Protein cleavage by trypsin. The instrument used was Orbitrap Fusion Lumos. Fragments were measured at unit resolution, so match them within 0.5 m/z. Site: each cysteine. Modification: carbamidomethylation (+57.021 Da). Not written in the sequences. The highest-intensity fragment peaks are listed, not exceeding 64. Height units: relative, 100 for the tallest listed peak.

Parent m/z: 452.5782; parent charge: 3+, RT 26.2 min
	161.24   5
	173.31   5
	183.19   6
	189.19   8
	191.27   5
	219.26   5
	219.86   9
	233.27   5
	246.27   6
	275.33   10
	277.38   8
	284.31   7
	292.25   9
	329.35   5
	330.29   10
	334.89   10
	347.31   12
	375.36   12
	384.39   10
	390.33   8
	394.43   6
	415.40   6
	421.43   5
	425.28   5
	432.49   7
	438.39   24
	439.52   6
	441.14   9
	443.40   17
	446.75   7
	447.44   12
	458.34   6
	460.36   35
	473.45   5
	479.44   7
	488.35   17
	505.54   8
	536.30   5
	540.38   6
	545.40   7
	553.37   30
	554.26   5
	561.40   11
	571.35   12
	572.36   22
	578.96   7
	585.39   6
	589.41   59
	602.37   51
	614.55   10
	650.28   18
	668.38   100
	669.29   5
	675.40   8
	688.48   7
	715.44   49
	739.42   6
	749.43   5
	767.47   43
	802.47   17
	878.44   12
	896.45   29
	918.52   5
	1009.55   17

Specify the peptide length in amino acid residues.
11 residues.

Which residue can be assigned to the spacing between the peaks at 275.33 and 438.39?
gap=163.06; residue=tyrosine (Y); residue mass=163.06

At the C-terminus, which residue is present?
Lysine, written K.

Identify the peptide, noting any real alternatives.
KAFLEVDDYKK
Reliability: almost certain, 99%

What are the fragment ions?
275.33 = y2, 438.39 = y3, 219.86 = y3^2, 553.37 = y4, 277.38 = y4^2, 668.38 = y5, 334.89 = y5^2, 767.47 = y6, 384.39 = y6^2, 896.45 = y7, 1009.55 = y8, 505.54 = y8^2, 578.96 = y9^2, 614.55 = y10^2, 347.31 = b3, 460.36 = b4, 589.41 = b5, 688.48 = b6, 918.52 = b8, 536.30 = y4-NH3, 749.43 = y6-H2O, 375.36 = y6-H2O^2, 878.44 = y7-H2O, 183.19 = b2-NH3, 329.35 = b3-H2O, 330.29 = b3-NH3, 443.40 = b4-NH3, 571.35 = b5-H2O, 572.36 = b5-NH3, 439.52 = y3 iso1, 554.26 = y4 iso1, 669.29 = y5 iso1

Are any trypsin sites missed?
Missed cleavages: 2; C-terminal to K1 and K10.

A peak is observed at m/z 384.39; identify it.
m/z 384.39 is labelled y6^2, which refers to the last 6 residues (VDDYKK), charge 2+.

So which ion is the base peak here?
At m/z 668.38: y5, corresponding to the last 5 residues (DDYKK), charge 1+.